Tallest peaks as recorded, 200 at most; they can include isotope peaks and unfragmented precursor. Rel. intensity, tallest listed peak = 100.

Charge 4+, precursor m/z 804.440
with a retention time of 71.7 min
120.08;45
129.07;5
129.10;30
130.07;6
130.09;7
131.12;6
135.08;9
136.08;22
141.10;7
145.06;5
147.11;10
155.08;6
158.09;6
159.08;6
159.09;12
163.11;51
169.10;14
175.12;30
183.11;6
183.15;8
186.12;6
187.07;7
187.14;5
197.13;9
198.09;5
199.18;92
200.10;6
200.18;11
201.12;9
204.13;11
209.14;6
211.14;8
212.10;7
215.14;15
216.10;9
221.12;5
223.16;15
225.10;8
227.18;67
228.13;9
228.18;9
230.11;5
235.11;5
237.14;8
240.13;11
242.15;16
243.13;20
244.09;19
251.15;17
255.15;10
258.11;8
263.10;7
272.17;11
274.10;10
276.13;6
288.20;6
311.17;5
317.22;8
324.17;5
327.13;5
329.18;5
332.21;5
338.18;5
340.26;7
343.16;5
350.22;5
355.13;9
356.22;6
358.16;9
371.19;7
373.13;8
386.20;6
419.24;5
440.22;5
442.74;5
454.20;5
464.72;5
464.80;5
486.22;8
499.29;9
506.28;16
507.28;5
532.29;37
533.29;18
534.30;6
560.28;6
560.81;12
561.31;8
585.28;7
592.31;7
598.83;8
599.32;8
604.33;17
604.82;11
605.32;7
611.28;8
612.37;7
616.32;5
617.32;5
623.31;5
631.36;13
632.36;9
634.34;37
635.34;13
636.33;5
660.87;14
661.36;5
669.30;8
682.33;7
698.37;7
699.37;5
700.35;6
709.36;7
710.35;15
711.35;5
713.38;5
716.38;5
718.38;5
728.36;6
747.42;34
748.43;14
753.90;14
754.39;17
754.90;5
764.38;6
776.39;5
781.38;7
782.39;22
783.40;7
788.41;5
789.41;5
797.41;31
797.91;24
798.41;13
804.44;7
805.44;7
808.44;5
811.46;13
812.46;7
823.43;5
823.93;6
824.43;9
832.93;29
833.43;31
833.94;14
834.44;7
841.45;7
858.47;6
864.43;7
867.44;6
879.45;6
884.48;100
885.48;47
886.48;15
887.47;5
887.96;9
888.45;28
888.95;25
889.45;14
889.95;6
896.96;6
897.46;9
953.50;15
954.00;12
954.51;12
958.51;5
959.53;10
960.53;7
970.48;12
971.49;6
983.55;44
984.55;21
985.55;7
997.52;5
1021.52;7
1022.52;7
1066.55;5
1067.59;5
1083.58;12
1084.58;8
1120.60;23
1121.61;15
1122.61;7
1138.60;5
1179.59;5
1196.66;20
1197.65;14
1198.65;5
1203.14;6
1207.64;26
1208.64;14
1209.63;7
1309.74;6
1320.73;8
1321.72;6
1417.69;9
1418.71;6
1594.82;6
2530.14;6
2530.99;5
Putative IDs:
  LLLEDQVKQEILQASGELSHVHIQSMLR: 99%
Molecular formula: C140H236N40O44S; Backbone bonds with an ion: 21 of 27; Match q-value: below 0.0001; From protein: Acetyl-CoA carboxylase 2 (ACACB, O00763); Residues: 2333-2360; Species: Homo sapiens
Assignments: 175.12 y1, 288.20 y2, 419.24 y3, 506.28 y4, 634.34 y5, 747.42 y6, 884.48 y7, 442.74 y7++, 983.55 y8, 1120.60 y9, 560.81 y9++, 1207.64 y10, 604.33 y10++, 1320.73 y11, 660.87 y11++, 753.90 y13++, 797.41 y14++, 832.93 y15++, 896.96 y16++, 953.50 y17++, 1138.60 y20++, 227.18 b2, 340.26 b3, 811.46 b7, 1196.66 b10, 598.83 b10++, 1309.74 b11, 158.09 y1-NH3, 616.32 y5-H2O, 617.32 y5-NH3, 867.44 y7-NH3, 716.38 y12-H2O++, 788.41 y14-H2O++, 823.93 y15-H2O++, 887.96 y16-H2O++, 888.45 y16-NH3++, 199.18 a2, 804.44 precursor++++, 145.06 SG internal, 159.08 AS internal, 183.11 LS-H2O internal, 187.07 GE internal, 198.09 QS-H2O internal, 200.10 QA internal, 201.12 LS internal, 209.14 HV-CO internal, 215.14 LE-CO internal, 216.10 QS internal, 223.16 HI-CO internal, 225.10 SH internal, 228.13 QV internal, 230.11 QE-CO internal, 237.14 HV internal, 242.15 LQ internal, 243.13 LE internal, 244.09 DQ internal, 251.15 HI internal, 258.11 QE internal, 274.10 SGE internal, 311.17 IQS-H2O internal, 324.17 SHV internal, 329.18 IQS internal, 338.18 LSH internal, 343.16 DQV internal, 350.22 VHI internal, 355.13 EDQ-H2O internal, 358.16 LED internal, 371.19 QEI internal, 373.13 EDQ internal, 386.20 KQE internal, 486.22 LEDQ internal, 499.29 KQEI internal, 200.18 a2 13C, 228.18 b2 13C, 507.28 y4 13C, 561.31 y9++ 13C, 604.82 y10++ 13C, 605.32 y10++ 13C2, 635.34 y5 13C, 661.36 y11++ 13C, 748.43 y6 13C, 754.39 y13++ 13C, 754.90 y13++ 13C2, 797.91 y14++ 13C, 798.41 y14++ 13C2, 824.43 y15-H2O++ 13C, 833.43 y15++ 13C, 833.94 y15++ 13C2, 834.44 y15++ 13C3, 885.48 y7 13C, 886.48 y7 13C2, 888.95 y16-NH3++ 13C, 889.45 y16-NH3++ 13C2, 889.95 y16-NH3++ 13C3, 897.46 y16++ 13C, 954.00 y17++ 13C, 954.51 y17++ 13C2, 984.55 y8 13C, 985.55 y8 13C2, 1121.61 y9 13C, 1122.61 y9 13C2, 1197.65 b10 13C, 1198.65 b10 13C2, 1208.64 y10 13C

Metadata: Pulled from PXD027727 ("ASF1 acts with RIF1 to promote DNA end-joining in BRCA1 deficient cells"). The sample was obtained from Homo sapiens. The sample: strain: HEK293T; material: cells; genotype: overexpression of SFB-tagged ASF1A; treatment: bait: SFB-ASF1A; extract: tandem affinity purification. Proteolysis: trypsin. The spectra come from Q Exactive HF, and fragmentation was by HCD.